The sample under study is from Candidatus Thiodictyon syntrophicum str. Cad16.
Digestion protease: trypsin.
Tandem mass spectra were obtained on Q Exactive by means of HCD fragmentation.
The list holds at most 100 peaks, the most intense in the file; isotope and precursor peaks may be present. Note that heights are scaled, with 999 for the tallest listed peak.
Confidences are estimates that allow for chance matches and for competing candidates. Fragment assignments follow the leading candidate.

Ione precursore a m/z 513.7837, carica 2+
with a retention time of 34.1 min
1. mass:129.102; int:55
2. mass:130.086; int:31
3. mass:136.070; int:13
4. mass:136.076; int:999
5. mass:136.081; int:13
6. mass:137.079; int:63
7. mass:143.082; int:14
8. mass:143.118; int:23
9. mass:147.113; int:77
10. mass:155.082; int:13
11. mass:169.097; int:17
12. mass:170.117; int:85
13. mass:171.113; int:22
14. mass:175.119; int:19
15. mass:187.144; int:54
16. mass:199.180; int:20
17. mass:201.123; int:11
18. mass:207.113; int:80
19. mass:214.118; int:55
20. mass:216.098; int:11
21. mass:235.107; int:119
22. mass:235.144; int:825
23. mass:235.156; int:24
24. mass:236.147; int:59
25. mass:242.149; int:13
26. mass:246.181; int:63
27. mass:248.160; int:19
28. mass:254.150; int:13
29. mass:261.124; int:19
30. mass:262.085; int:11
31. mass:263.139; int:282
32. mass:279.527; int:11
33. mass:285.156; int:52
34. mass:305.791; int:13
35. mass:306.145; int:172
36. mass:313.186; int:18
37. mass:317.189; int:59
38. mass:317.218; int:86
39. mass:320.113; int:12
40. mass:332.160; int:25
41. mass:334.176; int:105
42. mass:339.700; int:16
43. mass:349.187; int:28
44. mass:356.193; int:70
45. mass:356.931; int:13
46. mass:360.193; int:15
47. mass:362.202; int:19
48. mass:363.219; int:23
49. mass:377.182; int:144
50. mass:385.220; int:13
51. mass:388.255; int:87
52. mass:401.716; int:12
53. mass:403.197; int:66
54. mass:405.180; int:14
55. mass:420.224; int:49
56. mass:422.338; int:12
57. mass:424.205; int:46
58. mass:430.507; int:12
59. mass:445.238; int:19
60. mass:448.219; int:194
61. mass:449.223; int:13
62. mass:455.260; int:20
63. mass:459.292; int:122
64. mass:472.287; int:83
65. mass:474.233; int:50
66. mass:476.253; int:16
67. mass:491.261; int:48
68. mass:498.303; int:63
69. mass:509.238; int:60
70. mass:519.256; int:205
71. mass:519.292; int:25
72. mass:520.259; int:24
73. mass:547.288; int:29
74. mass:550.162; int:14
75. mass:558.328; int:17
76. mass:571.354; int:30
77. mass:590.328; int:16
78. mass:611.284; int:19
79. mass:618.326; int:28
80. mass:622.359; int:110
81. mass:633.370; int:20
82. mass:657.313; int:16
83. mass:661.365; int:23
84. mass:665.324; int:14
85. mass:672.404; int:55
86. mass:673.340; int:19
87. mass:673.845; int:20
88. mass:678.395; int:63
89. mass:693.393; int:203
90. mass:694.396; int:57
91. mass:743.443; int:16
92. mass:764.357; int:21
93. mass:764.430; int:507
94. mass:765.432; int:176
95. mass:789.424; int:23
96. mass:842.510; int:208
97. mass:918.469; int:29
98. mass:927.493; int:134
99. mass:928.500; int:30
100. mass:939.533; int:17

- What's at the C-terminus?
  Lysine [K].

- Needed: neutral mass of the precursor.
  1025.553 Da, the result of (m/z minus 1.00728) times 2.

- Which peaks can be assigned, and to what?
  136.08 -> Imm-Y | 235.14 -> a2 | 764.43 -> y8 | 263.14 -> b2 | 693.39 -> y7 | 765.43 -> y8 isotope | 306.15 -> YAA internal | 377.18 -> AAYA internal | 927.49 -> y9 | 459.29 -> y5 | 235.11 -> YA internal | 622.36 -> y6 | 334.18 -> b3 | 388.26 -> y4 | 317.22 -> y3 | 207.11 -> YA-28 internal | 147.11 -> y1 | 246.18 -> y2 | 137.08 -> Imm-Y isotope | 236.15 -> a2 isotope | 694.40 -> y7 isotope | 214.12 -> AAA internal | 129.10 -> y1-18 | 130.09 -> y1-17 | 928.50 -> y9 isotope | 143.12 -> AV-28 internal | 171.11 -> AV internal | 313.19 -> AAAV internal | 143.08 -> AA internal | 242.15 -> AAV internal

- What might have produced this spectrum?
  VYAAYAAAVK
Est. probability: 0.99

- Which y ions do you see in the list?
  y1, y2, y3, y4, y5, y6, y7, y8 and y9.

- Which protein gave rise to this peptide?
  Pyruvate dehydrogenase E1 component (THSYN_01165, A0A2K8U295), residues 367 to 376.

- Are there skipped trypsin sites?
  Missed sites: 0.

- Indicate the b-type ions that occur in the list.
  b2 and b3.